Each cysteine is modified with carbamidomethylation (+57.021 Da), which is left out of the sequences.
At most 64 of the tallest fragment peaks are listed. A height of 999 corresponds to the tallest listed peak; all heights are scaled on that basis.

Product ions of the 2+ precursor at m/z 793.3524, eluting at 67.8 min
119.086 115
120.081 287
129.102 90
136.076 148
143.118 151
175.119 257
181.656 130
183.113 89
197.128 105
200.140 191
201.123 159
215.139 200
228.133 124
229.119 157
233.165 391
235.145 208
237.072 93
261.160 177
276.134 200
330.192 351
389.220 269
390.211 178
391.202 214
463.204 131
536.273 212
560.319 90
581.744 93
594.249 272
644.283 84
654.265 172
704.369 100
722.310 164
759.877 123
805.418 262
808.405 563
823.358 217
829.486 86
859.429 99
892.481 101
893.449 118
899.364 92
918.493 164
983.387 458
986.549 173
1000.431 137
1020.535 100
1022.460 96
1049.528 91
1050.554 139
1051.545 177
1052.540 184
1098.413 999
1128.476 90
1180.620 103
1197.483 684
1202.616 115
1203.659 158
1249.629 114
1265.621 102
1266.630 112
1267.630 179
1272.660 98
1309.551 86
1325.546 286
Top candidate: LFQVDCTQMCQR (almost certain)
Calculated monoisotopic mass: 1584.6847 Da
Mass error: +3.5 ppm
Backbone bonds with an ion: 9 of 11
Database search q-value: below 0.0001
Protein match: Uncharacterized protein (A4S10_01059, A0A066RVX7)
Location: 31-42
Species: Mycobacterium tuberculosis
Ion assignments: 120.081: imm. F, 175.119: y1, 233.165: a2, 261.160: b2, 389.220: b3, 463.204: y3, 594.249: y4, 654.265: y10-18^2+, 722.310: y5, 823.358: y6, 983.387: y7, 1098.413: y8, 1197.483: y9, 1325.546: y10

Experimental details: Sample source (organism): Mycobacterium tuberculosis H37Rv. Proteins were digested with trypsin. The instrument in this experiment was Orbitrap Eclipse.